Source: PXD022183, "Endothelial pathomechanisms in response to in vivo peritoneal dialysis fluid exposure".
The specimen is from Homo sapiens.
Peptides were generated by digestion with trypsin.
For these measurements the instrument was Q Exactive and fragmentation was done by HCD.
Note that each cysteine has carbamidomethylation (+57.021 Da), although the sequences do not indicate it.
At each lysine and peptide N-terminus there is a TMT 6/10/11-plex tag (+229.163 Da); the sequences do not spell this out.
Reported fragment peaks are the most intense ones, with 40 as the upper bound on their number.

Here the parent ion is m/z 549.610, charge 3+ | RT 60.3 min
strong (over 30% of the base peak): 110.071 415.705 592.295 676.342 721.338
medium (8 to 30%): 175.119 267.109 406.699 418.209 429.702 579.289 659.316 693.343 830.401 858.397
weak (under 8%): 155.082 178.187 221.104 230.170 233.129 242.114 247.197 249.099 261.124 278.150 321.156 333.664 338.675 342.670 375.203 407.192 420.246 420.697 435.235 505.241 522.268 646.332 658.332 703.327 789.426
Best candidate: W[Trp->Kynurenin]GDEHIPGSPYR - 90%
Calculated monoisotopic mass: 1645.8052 Da | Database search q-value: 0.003 | Protein match: Filamin-A (FLNA, P21333) | Protein positions: 2632-2643 | Observed mass: 1645.808 Da | Residues the ladder does not order: G2-D3, P10-Y11
Peak annotations: [(175.119, "y1"), (435.235, "y3"), (522.268, "y4"), (579.289, "y5"), (676.342, "y6"), (338.675, "y6 2+"), (789.426, "y7"), (420.246, "b1"), (592.295, "b3"), (721.338, "b4"), (858.397, "b5"), (429.702, "b5 2+"), (321.156, "y2-NH3"), (418.209, "y3-NH3"), (505.241, "y4-NH3"), (658.332, "y6-H2O"), (659.316, "y6-NH3"), (703.327, "b4-H2O"), (420.697, "b5-H2O 2+"), (693.343, "a4"), (830.401, "a5"), (155.082, "internal-PG"), (233.129, "internal-PY-CO"), (242.114, "internal-PGS"), (249.099, "internal-EH-H2O"), (261.124, "internal-PY"), (267.109, "internal-EH"), (110.071, "Imm-H"), (230.170, "cleaved tag")]